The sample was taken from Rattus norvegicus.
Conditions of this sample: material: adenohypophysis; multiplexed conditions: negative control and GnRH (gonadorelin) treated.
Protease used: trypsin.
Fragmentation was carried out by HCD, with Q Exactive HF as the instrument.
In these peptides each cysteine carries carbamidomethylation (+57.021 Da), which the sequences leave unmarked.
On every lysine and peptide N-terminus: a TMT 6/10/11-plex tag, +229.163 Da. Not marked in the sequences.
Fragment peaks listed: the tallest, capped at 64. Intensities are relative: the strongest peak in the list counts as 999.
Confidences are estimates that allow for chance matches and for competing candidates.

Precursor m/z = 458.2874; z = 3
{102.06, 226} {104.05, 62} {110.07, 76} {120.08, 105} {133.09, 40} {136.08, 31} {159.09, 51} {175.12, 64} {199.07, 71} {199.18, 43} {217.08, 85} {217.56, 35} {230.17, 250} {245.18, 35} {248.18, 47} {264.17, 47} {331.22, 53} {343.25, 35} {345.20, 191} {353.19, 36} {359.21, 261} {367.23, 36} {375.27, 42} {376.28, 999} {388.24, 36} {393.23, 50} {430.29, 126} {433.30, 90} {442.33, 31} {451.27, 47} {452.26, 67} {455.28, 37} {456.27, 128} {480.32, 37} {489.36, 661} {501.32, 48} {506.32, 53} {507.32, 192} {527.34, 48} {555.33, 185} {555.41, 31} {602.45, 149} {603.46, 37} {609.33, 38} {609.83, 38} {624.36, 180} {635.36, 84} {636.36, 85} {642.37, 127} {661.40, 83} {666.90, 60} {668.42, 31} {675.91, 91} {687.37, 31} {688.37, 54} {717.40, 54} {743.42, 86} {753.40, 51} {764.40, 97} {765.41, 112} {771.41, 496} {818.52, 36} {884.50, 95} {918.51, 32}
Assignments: 376.28 y1+ +K, 489.36 y2+ +L, 245.18 y2++, 602.45 y3+ +L, 818.52 y5+ +SE, 359.21 b1+ +E, 456.27 b2+ +P, 555.33 b3+ +V, 642.37 b4+ +S, 771.41 b5+ +E, 884.50 b6+ +L, 624.36 b4-H2O+, 753.40 b5-H2O+, 331.22 a1+, 527.34 a3+, 743.42 a5+, 199.07 int(SE-H2O), 217.08 int(SE), 102.06 imm. E, 230.17 whole tag
Putative peptide: EPVSELLK
Assignment confidence: 99%
Molecular formula: C57[13C]8H111N11[15N]2O18
Monoisotopic mass: 1371.8379 Da
Matched intensity: 61%
Cleavages seen: 7 of 7
Protein's organism: Rattus norvegicus
Order not fixed by the main ion series: none